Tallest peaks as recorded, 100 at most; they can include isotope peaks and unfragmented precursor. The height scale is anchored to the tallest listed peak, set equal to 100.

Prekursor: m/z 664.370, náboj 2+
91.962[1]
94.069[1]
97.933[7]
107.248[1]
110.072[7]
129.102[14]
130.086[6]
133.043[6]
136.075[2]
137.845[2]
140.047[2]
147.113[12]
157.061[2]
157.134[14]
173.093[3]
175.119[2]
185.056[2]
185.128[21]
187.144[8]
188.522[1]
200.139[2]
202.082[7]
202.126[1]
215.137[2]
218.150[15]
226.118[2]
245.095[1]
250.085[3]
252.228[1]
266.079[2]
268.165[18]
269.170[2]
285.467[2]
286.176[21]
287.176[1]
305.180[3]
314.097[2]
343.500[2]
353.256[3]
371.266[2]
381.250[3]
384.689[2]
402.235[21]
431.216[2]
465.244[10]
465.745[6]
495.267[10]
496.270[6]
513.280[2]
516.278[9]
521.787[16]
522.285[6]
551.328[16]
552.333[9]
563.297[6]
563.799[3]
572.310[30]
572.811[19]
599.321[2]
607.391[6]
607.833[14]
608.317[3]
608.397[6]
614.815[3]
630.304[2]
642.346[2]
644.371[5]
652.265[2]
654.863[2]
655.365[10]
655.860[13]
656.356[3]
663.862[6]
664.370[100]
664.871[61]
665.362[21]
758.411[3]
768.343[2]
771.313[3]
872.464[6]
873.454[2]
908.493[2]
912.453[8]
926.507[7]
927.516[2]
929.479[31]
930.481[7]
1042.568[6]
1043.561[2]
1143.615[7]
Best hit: LATLGNNKNPSAK
Probability: 99%
Modified residues: none
Molecular formula: C56H98N18O19
Theoretical neutral mass: 1326.7256 Da
Bond coverage: 12 of 12
Protein's organism: Nematostella vectensis
Observed mass: 1326.725 Da
Order not fixed by the main ion series: none
Peak annotations: 664.370 = precursor^2+; 664.871 = precursor^2+ M+1; 929.479 = y9; 572.310 = y11^2+; 402.235 = y4; 286.176 = b3; 185.128 = b2; 572.811 = y11^2+ M+1; 268.165 = b3-18; 521.787 = y10^2+; 218.150 = y2; 607.833 = y12^2+; 129.102 = y1-18; 157.134 = a2; 655.860 = precursor-17^2+; 147.113 = y1; 655.365 = precursor-18^2+; 465.244 = y9^2+; 516.278 = y5; 187.144 = TL-28 internal; 912.453 = y9-17; 930.481 = y9 M+1; 1143.615 = y11; 926.507 = b9; 872.464 = y8; 1042.568 = y10; 130.086 = y1-17; 522.285 = y10^2+ M+1; 465.745 = y9^2+ M+1; 644.371 = y6; 305.180 = y3; 758.411 = y7; 173.093 = AT internal; 381.250 = b4-18; 908.493 = b9-18; 215.137 = TL internal; 599.321 = y12-17^2+; 200.139 = y2-18; 927.516 = b9 M+1; 269.170 = b3-18 M+1

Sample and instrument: The biological source of the sample is Nematostella vectensis. Peptides were produced with trypsin as the protease. Spectra were acquired by HCD fragmentation; the instrument was Q Exactive.